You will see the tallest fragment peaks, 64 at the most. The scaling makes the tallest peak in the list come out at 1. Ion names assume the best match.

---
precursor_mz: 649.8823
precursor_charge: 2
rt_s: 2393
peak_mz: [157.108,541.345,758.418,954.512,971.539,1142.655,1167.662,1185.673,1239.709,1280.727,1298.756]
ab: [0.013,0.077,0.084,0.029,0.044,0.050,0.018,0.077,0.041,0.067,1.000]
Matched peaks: y5 at 541.345, b6 at 758.418, b8-NH3 at 954.512, b8 at 971.539, y10 at 1142.655, b10 at 1167.662, p at 1298.756
Potential peptides:
#1 RPIYIDGRPVL: very likely
Mods: none
Intensity explained: 87%
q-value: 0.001
Measured neutral mass: 1297.750 Da

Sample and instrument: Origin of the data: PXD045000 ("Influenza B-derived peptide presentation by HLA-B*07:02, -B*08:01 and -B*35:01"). The origin of the sample is Homo sapiens. Sample details: strain: C1R.B*07:02; material: B-lymphoblastoid cells; genotype: transfected with HLA-B*07:02; treatment: uninfected; extract: HLA class I peptides immunopurified with W6/32 antibody; fraction: pool 1. Was there a digestion step? No, the peptides were measured without protease treatment. Mass spectrometer: Q Exactive.